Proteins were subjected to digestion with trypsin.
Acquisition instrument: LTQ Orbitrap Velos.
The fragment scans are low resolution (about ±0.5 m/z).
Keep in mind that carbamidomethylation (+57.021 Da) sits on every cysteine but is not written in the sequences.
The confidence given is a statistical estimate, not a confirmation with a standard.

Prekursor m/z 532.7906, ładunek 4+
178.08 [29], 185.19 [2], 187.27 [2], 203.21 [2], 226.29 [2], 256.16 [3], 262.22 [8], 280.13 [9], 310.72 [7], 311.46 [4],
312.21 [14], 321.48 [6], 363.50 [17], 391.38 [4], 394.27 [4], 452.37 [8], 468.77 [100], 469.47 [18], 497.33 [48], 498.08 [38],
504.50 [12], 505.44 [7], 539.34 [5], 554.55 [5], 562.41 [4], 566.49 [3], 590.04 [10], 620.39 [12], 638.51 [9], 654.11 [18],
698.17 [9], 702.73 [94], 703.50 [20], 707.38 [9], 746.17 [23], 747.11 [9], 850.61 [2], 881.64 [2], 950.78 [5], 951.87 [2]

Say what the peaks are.
y14(3+): 468.77
y14(2+): 702.73
y15(3+): 498.08
y15(2+): 746.17
y13(2+) or b15-H2O(2+): 654.11
b8(2+): 363.50
b7-H2O: 620.39
y11(2+): 590.04
b8-H2O: 707.38
b7: 638.51
b5: 452.37
b6: 539.34
y4: 562.41
b3: 226.29

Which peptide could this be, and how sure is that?
PGAIISVSPGAIGGFGANHHLR
Estimated confidence: confident, 99%
Runners-up: none in contention

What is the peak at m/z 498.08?
At m/z 498.08 the ion is y15(3+), which denotes the last 15 residues (SPGAIGGFGANHHLR), charge 3+.